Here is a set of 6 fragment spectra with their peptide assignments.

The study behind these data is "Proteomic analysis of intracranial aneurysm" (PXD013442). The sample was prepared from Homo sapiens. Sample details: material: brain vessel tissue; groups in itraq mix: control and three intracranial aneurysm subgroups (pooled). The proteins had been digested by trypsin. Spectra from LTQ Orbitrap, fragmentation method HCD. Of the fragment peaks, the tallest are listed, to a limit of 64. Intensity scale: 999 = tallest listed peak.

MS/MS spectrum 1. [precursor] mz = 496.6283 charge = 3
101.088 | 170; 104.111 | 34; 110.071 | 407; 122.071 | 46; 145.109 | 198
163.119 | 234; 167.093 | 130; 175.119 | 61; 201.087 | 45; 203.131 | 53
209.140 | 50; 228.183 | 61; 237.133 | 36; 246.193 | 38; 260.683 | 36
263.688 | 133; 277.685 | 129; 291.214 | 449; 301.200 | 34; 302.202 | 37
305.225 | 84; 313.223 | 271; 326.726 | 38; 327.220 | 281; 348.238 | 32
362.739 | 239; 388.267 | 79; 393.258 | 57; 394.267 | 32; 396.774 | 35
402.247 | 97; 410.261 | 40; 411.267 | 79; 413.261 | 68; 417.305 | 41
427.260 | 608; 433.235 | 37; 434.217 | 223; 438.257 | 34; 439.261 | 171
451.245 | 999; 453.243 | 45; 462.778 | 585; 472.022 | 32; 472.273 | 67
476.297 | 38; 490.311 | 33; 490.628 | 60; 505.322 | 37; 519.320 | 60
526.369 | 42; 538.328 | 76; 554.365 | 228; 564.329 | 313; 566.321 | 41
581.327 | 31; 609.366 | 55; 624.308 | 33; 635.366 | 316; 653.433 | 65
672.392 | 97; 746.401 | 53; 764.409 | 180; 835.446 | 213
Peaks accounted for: {"immonium H": 110.071, "tag ion": 145.109, "internal-AE": 201.087, "internal-HV-CO": 209.140, "internal-HV": 237.133, "b2++": 277.685, "y1": 291.214, "b3++": 327.220, "b4++": 362.739, "b1": 417.305, "b5++": 427.260, "y2-H2O": 433.235, "y2-NH3": 434.217, "y2": 451.245, "b6++": 462.778, "p-H2O+++": 490.628, "b7++": 519.320, "a2": 526.369, "b2": 554.365, "y3": 564.329, "y4": 635.366, "b3": 653.433, "y5-H2O": 746.401, "y5": 764.409, "y6": 835.446}
Top hit: (itraq4)-K(itraq4)HVAEAIC(cam)K(itraq4)
P(correct): 99%
Close rivals: none found
Bonds covered: 8 of 8 | Protein's organism: Homo sapiens | Observed mass: 1486.863 Da

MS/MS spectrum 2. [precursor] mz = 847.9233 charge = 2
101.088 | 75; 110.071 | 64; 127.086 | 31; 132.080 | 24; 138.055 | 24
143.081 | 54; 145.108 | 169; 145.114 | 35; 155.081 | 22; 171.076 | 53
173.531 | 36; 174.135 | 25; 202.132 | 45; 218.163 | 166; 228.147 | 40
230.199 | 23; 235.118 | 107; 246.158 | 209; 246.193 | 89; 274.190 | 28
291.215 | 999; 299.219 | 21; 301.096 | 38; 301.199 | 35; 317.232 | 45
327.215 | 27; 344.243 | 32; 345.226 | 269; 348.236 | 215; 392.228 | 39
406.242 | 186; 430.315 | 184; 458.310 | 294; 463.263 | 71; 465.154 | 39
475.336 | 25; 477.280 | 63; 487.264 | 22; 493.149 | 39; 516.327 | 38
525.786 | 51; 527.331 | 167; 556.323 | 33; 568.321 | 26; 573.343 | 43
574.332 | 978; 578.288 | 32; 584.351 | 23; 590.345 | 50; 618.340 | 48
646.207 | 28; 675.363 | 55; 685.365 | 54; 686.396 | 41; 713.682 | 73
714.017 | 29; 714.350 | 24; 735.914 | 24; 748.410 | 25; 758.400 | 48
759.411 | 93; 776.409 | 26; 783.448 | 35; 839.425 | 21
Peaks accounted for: {"tag ion": 145.108, "a1": 218.163, "b1": 246.158, "y1-NH3": 274.190, "y1": 291.215, "a2": 317.232, "b2-H2O": 327.215, "b2": 345.226, "y2": 406.242, "a3": 430.315, "b3": 458.310, "y3": 477.280, "y4-H2O": 556.323, "y4": 574.332, "a4": 590.345, "b4": 618.340, "b5": 675.363, "y5-NH3": 685.365, "a6": 748.410, "b6-H2O": 758.400, "y6": 759.411, "b6": 776.409}
Top hit: (itraq4)-TVLC(cam)GTC(cam)GQPADK(itraq4)
P(correct): 99%
Close rivals: none found
Bonds covered: 11 of 12 | Protein's organism: Homo sapiens | Observed mass: 1693.832 Da

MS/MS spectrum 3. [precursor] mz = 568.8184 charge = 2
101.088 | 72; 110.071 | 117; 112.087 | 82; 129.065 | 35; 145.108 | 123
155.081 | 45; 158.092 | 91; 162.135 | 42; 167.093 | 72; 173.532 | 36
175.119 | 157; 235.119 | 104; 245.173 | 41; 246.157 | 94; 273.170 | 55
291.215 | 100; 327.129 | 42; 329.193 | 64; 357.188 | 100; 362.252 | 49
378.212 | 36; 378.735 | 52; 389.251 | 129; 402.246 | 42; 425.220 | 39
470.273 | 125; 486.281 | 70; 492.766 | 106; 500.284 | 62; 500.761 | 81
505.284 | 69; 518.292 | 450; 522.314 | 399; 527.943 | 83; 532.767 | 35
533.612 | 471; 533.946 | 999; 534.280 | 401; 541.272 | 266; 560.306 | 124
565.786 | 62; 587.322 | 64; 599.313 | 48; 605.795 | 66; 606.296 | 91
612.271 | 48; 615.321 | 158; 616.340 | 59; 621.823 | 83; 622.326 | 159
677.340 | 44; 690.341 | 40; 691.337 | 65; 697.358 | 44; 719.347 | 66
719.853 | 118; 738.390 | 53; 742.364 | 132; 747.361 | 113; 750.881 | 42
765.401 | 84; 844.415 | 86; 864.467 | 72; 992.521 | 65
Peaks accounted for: {"immonium H": 110.071, "immonium R-NH3": 112.087, "tag ion": 145.108, "y1-NH3": 158.092, "y1": 175.119, "a1": 245.173, "b1": 273.170, "b6++": 425.220, "b3": 486.281, "y4-NH3": 505.284, "y4": 522.314, "p-NH3++": 560.306, "b4": 615.321, "y6": 765.401, "y7": 864.467}
Top hit: (itraq4)-QVNEPHIR
P(correct): 99%
Close rivals: none found
Bonds covered: 6 of 7 | Protein's organism: Homo sapiens | Observed mass: 1135.622 Da

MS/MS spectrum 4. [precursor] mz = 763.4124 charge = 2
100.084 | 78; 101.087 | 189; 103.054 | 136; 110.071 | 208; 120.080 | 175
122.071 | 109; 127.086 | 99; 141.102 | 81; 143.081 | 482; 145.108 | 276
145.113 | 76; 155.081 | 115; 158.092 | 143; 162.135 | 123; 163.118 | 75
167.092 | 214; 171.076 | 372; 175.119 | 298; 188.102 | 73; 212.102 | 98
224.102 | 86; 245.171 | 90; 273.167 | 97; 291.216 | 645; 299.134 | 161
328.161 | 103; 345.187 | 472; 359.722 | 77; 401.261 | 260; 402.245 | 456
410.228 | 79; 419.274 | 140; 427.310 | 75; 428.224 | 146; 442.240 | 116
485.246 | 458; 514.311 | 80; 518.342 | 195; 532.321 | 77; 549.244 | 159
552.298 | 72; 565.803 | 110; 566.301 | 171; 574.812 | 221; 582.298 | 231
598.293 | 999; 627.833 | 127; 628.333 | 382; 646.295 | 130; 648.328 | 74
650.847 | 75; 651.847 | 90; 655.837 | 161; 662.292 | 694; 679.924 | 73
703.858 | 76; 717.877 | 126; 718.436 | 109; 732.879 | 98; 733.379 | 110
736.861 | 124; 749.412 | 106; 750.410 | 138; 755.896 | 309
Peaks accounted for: {"immonium H": 110.071, "tag ion": 145.108, "a1": 245.171, "b1": 273.167, "y1": 291.216, "y2-H2O": 401.261, "y2-NH3": 402.245, "b2": 410.228, "y2": 419.274, "y3": 518.342, "y5": 749.412}
Top hit: (itraq4)-QHGPNVC(cam)AVQK(itraq4)
P(correct): 99%
Close rivals: none found
Bonds covered: 6 of 10 | Protein's organism: Homo sapiens | Observed mass: 1524.810 Da

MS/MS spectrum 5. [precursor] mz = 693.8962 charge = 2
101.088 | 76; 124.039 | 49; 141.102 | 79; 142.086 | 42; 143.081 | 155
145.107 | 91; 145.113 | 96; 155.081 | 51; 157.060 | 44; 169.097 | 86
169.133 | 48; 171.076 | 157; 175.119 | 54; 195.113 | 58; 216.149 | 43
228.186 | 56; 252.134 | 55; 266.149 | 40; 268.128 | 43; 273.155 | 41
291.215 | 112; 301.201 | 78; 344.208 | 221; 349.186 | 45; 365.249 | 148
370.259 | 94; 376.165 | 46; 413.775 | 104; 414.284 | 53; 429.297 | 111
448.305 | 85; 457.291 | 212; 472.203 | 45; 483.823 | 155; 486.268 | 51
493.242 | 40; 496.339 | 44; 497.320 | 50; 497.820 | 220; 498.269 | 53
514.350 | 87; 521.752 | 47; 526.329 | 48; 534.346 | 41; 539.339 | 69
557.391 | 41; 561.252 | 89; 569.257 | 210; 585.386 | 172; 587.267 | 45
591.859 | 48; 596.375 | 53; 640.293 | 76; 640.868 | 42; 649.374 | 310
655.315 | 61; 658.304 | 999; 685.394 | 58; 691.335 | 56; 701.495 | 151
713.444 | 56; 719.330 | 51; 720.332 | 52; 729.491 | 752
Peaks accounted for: {"internal-PA-CO": 141.102, "internal-PA": 169.097, "internal-PP": 195.113, "b1": 216.149, "internal-PPA": 266.149, "b2": 344.208, "internal-K(itraq4)P": 370.259, "b5++": 413.775, "a3": 429.297, "b3": 457.291, "internal-PATSD": 472.203, "b7++": 497.820, "internal-QLK(itraq4)": 514.350, "b8-H2O++": 539.339, "y6": 561.252, "internal-PPATSD": 569.257, "b9++": 591.859, "y7-H2O": 640.293, "b10-NH3++": 640.868, "b10++": 649.374, "y7": 658.304, "p-NH3++": 685.394, "a4": 701.495, "b4": 729.491}
Top hit: (itraq4)-AQLK(itraq4)PPATSDA
P(correct): 99%
Close rivals: none found
Bonds covered: 8 of 10 | Protein's organism: Homo sapiens | Observed mass: 1385.778 Da

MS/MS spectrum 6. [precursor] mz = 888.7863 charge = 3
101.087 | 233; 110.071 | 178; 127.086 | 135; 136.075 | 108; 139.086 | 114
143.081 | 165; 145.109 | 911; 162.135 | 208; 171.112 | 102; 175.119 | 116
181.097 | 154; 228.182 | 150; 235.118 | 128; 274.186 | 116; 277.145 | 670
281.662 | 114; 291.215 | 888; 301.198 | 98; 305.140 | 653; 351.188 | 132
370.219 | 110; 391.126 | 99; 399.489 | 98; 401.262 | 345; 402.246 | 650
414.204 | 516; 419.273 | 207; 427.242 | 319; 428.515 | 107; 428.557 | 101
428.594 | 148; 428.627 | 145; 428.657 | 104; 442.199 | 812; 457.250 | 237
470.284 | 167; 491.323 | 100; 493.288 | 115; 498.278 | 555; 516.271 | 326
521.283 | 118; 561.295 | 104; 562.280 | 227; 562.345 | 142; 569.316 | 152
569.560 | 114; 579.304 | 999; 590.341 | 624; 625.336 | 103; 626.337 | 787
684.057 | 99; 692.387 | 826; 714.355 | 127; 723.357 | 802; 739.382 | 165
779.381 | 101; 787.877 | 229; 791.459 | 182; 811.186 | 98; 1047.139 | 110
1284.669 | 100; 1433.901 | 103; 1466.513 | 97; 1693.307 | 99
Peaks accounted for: {"immonium H": 110.071, "immonium Y": 136.075, "tag ion": 145.109, "internal-HP": 235.118, "y1-NH3": 274.186, "a1": 277.145, "y1": 291.215, "b1": 305.140, "y2-H2O": 401.262, "y2-NH3": 402.246, "a2": 414.204, "y2": 419.273, "b2": 442.199, "internal-GYK(itraq4)": 493.288, "b6++": 516.271, "y3-H2O": 561.295, "y3-NH3": 562.280, "y3": 579.304, "internal-PGYK(itraq4)": 590.341, "y4": 692.387, "b10-H2O++": 714.355, "b10++": 723.357, "b11++": 787.877, "y5": 791.459}
Top hit: (itraq4)-C(cam)HPGYK(itraq4)PTTDEPTTVIC(cam)QK(itraq4)
P(correct): 99%
Close rivals: none found
Bonds covered: 10 of 18 | Protein's organism: Homo sapiens | Observed mass: 2663.337 Da